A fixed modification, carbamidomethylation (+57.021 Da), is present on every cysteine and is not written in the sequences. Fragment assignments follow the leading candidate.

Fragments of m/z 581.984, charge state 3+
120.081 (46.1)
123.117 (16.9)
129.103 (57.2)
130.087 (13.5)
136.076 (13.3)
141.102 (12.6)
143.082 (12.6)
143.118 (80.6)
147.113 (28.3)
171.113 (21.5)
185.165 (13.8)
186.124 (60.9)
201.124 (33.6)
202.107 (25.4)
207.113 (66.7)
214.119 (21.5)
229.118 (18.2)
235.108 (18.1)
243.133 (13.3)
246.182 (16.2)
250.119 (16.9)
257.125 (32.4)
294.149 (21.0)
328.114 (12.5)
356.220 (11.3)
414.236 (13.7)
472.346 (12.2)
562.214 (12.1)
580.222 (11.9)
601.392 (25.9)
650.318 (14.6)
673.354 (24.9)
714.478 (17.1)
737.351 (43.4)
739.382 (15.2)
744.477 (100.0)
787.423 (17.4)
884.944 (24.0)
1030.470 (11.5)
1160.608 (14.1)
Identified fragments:
ion	m/z
y1-H2O	129.10
y1-NH3	130.09
a2	143.12
y1	147.11
b2	171.11
y2	246.18
internal IEL	356.22
internal LGDK	414.24
y4	472.35
y5	601.39
y6	714.48
y14^2+	787.42
b10	1030.47
y10	1160.61
Sequences that fit:
1. GLGDKLSDDEIELLVK 90%
Formula: C76H130N18O28 | Monoisotopic mass: 1742.9302 Da | Matched intensity: 33% | Bond coverage: 7 of 15 | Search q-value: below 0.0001 | Protein: Calmodulin (Esi_0271_0046, D8LJU6) | Species: Ectocarpus siliculosus | Measured neutral mass: 1742.930 Da | Order not fixed by the main ion series: G1-L2, G3-L6, S7-E10

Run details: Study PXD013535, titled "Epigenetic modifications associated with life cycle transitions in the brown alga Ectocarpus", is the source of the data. This sample is of Ectocarpus siliculosus origin. Sample conditions: strain: Ec32; material: histones from isolated nuclei; extract: acid-extracted histones, SDS-PAGE gel band, protease digest. Cleaved with trypsin. Spectra were acquired by HCD fragmentation; the instrument was Q Exactive HF-X.